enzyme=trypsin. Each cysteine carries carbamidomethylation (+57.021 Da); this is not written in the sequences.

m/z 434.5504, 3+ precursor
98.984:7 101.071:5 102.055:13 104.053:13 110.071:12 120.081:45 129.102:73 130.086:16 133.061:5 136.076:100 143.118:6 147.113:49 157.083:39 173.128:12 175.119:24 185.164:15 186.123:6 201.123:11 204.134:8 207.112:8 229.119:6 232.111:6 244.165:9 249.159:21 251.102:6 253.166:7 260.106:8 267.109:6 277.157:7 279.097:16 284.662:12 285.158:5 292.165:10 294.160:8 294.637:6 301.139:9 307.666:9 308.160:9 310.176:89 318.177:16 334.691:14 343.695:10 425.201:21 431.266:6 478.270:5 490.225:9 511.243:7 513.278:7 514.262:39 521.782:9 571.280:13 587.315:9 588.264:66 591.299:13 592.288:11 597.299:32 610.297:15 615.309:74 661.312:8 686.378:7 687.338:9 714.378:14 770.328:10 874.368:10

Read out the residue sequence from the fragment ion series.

From precursor m/z 434.5504 and charge 3+, the neutral mass comes to 1300.629 Da.

y series from the C-terminal end, starting value H2O + H+ (19.018):
y1 147.113: +128.095 = K
y2 310.176: +163.063 = Y
y3 425.201: +115.025 = D
y4 588.264: +163.063 = Y
y5 687.338: +99.074 = V
From the last y ion up to MH+: 614.30 = an open gap

The b-ion series, read from the N-terminus, with a start of 1.007 (one proton):
b? 514.262: +513.255 = an open gap
b? 615.309: +101.047 = T
b? 714.378: +99.069 = V

Result: [gap 513.255]TVYDYK, incomplete where a mass is shown.

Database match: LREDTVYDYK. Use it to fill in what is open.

LRED weighs 513.255, for the gap of 513.255.
Calculated mass 1300.630 Da; observed 1300.629 Da.

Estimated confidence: 99%
Interpreted peaks:
m/z 147.113: y1+
m/z 310.176: y2+
m/z 425.201: y3+
m/z 588.264: y4+
m/z 294.637: y4++
m/z 687.338: y5+
m/z 514.262: b4+
m/z 615.309: b5+
m/z 308.160: b5++
m/z 714.378: b6+
m/z 129.102: y1-H2O+
m/z 130.086: y1-NH3+
m/z 292.165: y2-H2O+
m/z 253.166: b2-NH3+
m/z 597.299: b5-H2O+
m/z 587.315: a5+
m/z 686.378: a6+
m/z 173.128: int TV-CO
m/z 201.123: int TV
m/z 251.102: int YD-CO
m/z 279.097: int YD
m/z 102.055: imm E
m/z 136.076: imm Y